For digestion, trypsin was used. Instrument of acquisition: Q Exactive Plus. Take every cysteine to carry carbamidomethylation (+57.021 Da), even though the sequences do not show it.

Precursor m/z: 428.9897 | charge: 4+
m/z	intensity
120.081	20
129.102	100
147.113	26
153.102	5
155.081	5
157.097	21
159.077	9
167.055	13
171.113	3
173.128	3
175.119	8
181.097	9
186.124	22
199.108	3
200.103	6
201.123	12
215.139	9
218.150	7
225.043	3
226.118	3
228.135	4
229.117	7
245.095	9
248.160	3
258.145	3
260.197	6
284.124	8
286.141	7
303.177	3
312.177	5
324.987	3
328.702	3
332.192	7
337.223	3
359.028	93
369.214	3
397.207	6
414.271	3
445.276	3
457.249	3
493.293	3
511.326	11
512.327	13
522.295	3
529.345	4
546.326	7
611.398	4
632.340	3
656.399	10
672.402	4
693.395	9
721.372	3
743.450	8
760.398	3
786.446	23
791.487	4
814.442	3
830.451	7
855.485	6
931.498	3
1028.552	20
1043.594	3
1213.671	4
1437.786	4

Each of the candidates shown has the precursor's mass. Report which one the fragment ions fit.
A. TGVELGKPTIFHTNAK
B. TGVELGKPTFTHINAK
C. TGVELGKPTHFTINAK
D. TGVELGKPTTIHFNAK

The answer is C, TGVELGKPTHFTINAK.

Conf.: firm
Interpreted peaks: imm F at 120.08; y1-H2O at 129.10; y1 at 147.11; b2 at 159.08; y2-NH3 at 201.12; y2 at 218.15; b3 at 258.15; internal GVE at 286.14; y3 at 332.19; y4 at 445.28; y8-H2O++ at 457.25; y5 at 546.33; y6 at 693.40; y7 at 830.45; y8 at 931.50; y9 at 1028.55; y11 at 1213.67; y13-H2O at 1437.79